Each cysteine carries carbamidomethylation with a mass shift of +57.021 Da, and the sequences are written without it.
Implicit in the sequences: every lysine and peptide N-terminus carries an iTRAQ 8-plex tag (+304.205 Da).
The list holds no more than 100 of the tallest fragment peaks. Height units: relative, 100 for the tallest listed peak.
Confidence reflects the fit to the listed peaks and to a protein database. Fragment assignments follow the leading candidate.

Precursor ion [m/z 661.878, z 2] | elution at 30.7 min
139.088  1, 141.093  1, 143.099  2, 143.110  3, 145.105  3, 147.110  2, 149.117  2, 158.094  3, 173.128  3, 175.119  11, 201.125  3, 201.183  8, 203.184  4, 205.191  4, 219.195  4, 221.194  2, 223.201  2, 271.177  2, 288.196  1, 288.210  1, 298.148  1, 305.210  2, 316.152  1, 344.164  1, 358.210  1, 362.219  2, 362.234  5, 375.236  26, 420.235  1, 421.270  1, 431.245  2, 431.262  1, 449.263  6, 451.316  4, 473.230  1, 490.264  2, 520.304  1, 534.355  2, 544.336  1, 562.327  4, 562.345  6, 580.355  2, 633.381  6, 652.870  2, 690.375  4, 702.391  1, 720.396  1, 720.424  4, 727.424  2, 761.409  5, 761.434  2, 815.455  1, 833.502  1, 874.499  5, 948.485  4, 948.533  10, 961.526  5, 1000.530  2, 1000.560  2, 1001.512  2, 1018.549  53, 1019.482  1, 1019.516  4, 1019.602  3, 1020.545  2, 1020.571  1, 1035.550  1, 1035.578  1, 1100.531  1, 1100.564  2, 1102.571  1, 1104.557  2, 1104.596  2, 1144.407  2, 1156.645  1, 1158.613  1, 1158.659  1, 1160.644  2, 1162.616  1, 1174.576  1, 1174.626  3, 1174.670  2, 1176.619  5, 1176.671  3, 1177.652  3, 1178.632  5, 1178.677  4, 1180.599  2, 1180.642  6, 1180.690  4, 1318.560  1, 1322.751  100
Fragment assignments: 175.12 [y(1) +R] | 375.24 [y(3) +SL] | 490.26 [y(4) +D] | 690.38 [y(6) +SL] | 761.41 [y(7) +A] | 874.50 [y(8) +L] | 961.53 [y(9) +S] | 362.23 [b(1) +G] | 449.26 [b(2) +S] | 562.35 [b(3) +L] | 633.38 [b(4) +A] | 720.42 [b(5) +S] | 833.50 [b(6) +L] | 948.53 [b(7) +D] | 1035.55 [b(8) +S] | 158.09 [y(1)-NH3] | 271.18 [y(2)-NH3] | 358.21 [y(3)-NH3] | 473.23 [y(4)-NH3] | 431.26 [b(2)-H2O] | 544.34 [b(3)-H2O] | 421.27 [a(2)] | 534.36 [a(3)] | 652.87 [prec-H2O 2+] | 1322.75 [prec] | 316.15 [internal SLD] | 305.21 [whole tag]
Putative peptide: GSLASLDSLR
Posterior probability: 99%
Mods: only the fixed ones
Molecular formula: C49[13C]7H99N16[15N]O19
Theoretical neutral mass: 1321.7508 Da
Share of listed intensity explained: 51%
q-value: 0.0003
From protein: Catenin delta 1 (CTNND1, A0ABI8A0H2)
Taxon: Felis catus

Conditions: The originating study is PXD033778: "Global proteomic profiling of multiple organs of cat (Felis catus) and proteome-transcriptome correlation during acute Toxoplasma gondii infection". The sample was prepared from Felis catus. Experimental condition: time: 7 days post-infection. Peptides were generated by digestion with trypsin. Source instrument: TripleTOF 5600.